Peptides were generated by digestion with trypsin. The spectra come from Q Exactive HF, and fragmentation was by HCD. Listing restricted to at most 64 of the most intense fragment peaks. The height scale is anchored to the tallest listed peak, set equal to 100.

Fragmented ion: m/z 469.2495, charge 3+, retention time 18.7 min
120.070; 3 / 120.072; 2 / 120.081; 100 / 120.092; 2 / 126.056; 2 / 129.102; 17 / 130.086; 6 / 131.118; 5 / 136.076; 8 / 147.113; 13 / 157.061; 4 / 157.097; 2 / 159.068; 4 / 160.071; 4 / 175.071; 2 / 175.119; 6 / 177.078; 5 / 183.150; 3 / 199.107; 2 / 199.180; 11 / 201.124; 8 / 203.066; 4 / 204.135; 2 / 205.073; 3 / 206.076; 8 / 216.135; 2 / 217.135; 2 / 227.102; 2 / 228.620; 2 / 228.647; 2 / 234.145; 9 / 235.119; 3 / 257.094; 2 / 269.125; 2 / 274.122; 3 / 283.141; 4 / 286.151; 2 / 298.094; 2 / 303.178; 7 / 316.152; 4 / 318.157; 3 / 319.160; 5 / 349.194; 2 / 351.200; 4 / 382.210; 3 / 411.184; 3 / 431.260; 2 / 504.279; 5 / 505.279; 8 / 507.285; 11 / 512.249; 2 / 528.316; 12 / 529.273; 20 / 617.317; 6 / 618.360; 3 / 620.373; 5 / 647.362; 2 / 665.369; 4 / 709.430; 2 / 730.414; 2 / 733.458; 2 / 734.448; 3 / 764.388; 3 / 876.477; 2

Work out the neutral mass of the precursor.
Taking the proton mass 1.00728 off the m/z and then multiplying by 3 gives 1404.727 Da.

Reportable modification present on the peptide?
Negative.

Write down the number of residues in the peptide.
Residue count: 11.

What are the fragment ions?
120.081 F immonium, 529.273 y4, 303.178 y2, 175.119 y1, 617.317 internal-PERPH, 764.388 b6, 512.249 y4-17, 286.151 y2-17, 217.135 a2, 876.477 y7

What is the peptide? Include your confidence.
FPERPHLPEQR
ID confidence: 95%

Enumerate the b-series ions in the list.
b6.